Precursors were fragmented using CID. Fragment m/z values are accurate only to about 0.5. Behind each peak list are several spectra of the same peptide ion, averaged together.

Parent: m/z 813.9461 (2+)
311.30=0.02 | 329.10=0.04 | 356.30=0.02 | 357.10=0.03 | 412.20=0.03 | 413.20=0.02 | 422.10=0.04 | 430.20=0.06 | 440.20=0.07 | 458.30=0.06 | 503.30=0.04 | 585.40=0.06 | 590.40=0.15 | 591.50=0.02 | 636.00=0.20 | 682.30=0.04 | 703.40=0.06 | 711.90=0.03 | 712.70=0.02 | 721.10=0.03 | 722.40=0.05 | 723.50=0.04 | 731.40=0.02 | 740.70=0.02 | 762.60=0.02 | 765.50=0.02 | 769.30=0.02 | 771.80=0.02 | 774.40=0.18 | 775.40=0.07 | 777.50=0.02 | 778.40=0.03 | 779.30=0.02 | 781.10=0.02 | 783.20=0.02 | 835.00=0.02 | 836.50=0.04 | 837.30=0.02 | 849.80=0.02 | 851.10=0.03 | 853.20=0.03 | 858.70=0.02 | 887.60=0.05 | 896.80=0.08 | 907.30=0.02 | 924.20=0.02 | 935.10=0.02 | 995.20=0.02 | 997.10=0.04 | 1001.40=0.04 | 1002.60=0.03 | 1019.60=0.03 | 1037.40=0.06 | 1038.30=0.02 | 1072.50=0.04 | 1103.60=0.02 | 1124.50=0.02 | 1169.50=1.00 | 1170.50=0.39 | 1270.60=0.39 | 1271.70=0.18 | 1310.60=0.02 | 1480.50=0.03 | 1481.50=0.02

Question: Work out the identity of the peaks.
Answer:
mz,ion
329.10,a4
357.10,b4
430.20,a5
440.20,b5-H2O
458.30,b5
503.30,y4
585.40,y11 2+
590.40,y5
591.50,y5 13C
636.00,y12 2+
703.40,y6
721.10,y14 2+
722.40,b8-H2O
774.40,y7
775.40,y7 13C
836.50,b9-NH3
853.20,b9
887.60,y8
1001.40,y9
1002.60,y9 13C
1019.60,b11-H2O
1037.40,b11
1038.30,b11 13C
1072.50,y10
1124.50,b12
1169.50,y11
1170.50,y11 13C
1270.60,y12
1271.70,y12 13C
1310.60,b13

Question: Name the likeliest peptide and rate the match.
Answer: GEGITPANIAISWAVK
Estimated confidence: 99%